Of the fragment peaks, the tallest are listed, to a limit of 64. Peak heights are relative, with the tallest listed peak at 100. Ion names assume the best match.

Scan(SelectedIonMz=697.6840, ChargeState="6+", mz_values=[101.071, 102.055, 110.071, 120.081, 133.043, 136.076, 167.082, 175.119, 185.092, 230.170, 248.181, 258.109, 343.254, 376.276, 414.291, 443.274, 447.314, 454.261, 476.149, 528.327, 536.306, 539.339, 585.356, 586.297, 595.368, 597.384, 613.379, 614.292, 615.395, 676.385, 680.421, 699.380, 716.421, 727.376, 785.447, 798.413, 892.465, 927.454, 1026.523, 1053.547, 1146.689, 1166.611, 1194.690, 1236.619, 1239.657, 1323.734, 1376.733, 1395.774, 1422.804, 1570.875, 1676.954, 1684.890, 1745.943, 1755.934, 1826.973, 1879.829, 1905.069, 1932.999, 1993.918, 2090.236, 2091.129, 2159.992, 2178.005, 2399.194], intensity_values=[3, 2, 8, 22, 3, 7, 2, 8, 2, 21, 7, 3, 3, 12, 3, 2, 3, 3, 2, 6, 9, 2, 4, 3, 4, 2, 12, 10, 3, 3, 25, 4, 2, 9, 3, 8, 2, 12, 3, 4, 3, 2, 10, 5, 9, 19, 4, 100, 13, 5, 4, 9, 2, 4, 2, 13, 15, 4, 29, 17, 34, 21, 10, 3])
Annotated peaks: 376.276 [y1 +K(tmt)], 536.306 [y2 +C(cam)], 1194.690 [y6], 1323.734 [y7 +E], 1422.804 [y8 +V], 785.447 [y9^2+ +F], 1684.890 [y10 +D], 1755.934 [y11 +A], 1826.973 [y12 +A], 454.261 [b2 +(tmt)-SH], 614.292 [b3 +C(cam)], 727.376 [b4 +I], 798.413 [b5 +A], 927.454 [b6 +E], 1026.523 [b7 +V], 1879.829 [b15-CH4SO], 586.297 [a3], 699.380 [a4], 258.109 [AAD internal], 102.055 [immonium E], 110.071 [immonium H], 120.081 [immonium F], 133.043 [immonium C(cam)], 230.170 [cleaved tag]
Best match: (tmt)-SHC(cam)IAEVENDEM(ox)PADLPSLAADFVESK(tmt)DVC(cam)K(tmt) selected as M+1
Estimated confidence: 0.35
Other possibilities: (tmt)-SHC(cam)IAEVENDEMP(ox)ADLPSLAADFVESK(tmt)DVC(cam)K(tmt) selected as M+1 [0.30]; (tmt)-SHC(cam)IAEVENDEMPADLP(ox)SLAADFVESK(tmt)DVC(cam)K(tmt) selected as M+1 [0.30]
Source protein: Albumin (ALB, P02768)
Species: Homo sapiens

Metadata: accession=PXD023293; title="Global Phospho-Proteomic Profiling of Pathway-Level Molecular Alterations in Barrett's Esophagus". Species sampled: Homo sapiens. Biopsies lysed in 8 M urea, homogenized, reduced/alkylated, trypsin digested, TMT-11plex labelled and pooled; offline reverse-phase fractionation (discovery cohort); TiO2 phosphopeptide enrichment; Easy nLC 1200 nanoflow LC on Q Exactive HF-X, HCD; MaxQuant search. The sample: material: esophageal biopsy; multiplexed: Barrett's esophagus, paired adjacent normal and non-Barrett's control biopsies. For digestion, trypsin was used. Data were collected on Q Exactive HF-X. The peak lists were processed by MaxQuant, which moves fragments of known charge to their 1+ m/z.